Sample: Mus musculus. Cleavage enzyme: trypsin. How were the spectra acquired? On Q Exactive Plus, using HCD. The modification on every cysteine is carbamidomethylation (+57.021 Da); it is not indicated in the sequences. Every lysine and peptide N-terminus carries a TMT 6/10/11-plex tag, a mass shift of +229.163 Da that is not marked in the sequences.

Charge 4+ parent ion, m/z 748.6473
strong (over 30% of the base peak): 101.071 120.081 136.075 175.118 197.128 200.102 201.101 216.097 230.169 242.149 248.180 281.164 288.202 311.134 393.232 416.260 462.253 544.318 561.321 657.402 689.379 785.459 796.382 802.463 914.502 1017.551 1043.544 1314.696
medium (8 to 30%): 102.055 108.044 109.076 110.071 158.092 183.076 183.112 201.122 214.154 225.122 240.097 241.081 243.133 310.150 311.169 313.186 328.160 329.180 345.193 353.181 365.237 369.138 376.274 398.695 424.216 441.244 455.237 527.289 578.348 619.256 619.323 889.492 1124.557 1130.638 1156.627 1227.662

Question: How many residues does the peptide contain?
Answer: It contains 23 residues.

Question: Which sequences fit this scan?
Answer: YCVQLSQIQSQISALEEQLQQIR
Posterior probability: 99%

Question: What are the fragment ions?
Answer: 101.071 imm(Q), 102.055 imm(E), 136.075 imm(Y), 158.092 y(1)-17, 175.118 y(1), 230.169 whole tag, 288.202 y(2), 311.169 internal QLS-18, 329.180 internal QLS, 365.237 a(1), 393.232 b(1), 416.260 y(3), 527.289 y(4)-17, 544.318 y(4), 657.402 y(5), 785.459 y(6), 914.502 y(7), 1043.544 y(8), 1156.627 y(9), 1227.662 y(10), 1314.696 y(11)

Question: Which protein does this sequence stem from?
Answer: Keratin, type I cytoskeletal 10 (Krt10, P02535), residues 398 to 420.

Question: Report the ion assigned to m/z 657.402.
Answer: The annotation at m/z 657.402 is y(5), which stands for the last 5 residues (LQQIR), charge 1+.